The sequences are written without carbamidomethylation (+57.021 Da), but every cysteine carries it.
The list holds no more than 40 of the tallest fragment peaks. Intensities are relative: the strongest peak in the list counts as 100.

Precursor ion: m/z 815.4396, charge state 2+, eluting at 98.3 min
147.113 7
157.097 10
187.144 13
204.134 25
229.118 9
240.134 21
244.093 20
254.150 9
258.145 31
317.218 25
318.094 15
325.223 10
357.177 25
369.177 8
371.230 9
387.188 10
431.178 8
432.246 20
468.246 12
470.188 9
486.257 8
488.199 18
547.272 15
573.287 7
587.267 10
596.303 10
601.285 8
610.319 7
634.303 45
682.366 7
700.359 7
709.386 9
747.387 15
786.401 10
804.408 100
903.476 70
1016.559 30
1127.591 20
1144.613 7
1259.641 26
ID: VGTLDQLVGLSDDLGK
Estimated confidence: 0.99
PTMs: none | Chemical formula: C70H120N18O26 | Share of listed intensity explained: 84% | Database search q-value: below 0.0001 | Protein match: V-type proton ATPase subunit C (g.38408, A0A1B6EYU4) | Protein positions: 45-60 | Precursor neutral mass: 1628.865 Da | Residues the ladder does not order: V1-G2
Fragment assignments: {"147.113": "y1", "157.097": "b2", "204.134": "y2", "229.118": "int. LD", "240.134": "b3-H2O", "244.093": "int. DQ", "258.145": "b3", "317.218": "y3", "318.094": "int. SDD", "357.177": "int. LDQ", "371.230": "b4", "387.188": "int. GTLD", "431.178": "int. LSDD", "432.246": "y4", "468.246": "b5-H2O", "486.257": "b5", "547.272": "y5", "596.303": "b6-H2O", "634.303": "y6", "709.386": "b7-H2O", "747.387": "y7", "786.401": "y8-H2O", "804.408": "y8", "903.476": "y9", "1016.559": "y10", "1127.591": "y11-NH3", "1144.613": "y11", "1259.641": "y12"}

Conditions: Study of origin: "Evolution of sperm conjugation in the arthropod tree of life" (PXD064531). Sample conditions: organism: Cuerna striata; material: spermatostyles (pooled from several males); extract: SDS-PAGE gel slice, in-gel tryptic digest; fraction: gel slice 4. Proteins were subjected to digestion with trypsin. Note that the instrument was Orbitrap Fusion Lumos.